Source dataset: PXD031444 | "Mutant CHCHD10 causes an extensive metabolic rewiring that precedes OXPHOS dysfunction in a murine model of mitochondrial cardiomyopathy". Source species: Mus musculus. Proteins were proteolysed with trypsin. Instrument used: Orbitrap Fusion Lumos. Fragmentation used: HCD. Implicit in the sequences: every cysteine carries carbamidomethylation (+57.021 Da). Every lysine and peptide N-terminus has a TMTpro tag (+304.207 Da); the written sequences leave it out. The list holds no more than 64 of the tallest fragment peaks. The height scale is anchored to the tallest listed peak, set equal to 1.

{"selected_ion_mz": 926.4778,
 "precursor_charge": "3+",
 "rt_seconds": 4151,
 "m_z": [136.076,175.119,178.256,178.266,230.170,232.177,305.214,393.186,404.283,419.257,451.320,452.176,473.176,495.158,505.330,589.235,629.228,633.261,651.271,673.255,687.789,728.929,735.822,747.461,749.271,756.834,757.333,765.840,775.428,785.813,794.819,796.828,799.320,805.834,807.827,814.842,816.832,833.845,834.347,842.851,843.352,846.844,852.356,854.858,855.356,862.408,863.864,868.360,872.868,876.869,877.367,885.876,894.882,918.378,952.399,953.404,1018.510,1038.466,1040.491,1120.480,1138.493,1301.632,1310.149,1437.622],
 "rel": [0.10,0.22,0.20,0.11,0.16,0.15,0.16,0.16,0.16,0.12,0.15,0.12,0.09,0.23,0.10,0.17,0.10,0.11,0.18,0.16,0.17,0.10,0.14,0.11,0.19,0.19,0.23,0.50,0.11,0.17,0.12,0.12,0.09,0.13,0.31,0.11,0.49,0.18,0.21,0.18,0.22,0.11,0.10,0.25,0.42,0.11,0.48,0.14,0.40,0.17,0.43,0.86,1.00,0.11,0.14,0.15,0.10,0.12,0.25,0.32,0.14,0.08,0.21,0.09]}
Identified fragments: y1 at 175.119; y7 at 952.399; b1 at 419.257; y6-18 at 877.367; imm(Y) at 136.076; cleaved tag at 305.214; y7 isotope at 953.404
Candidate sequences: {"NTFKIENLQEGCSYYFR": "about even"}
Measured neutral mass: 2776.412 Da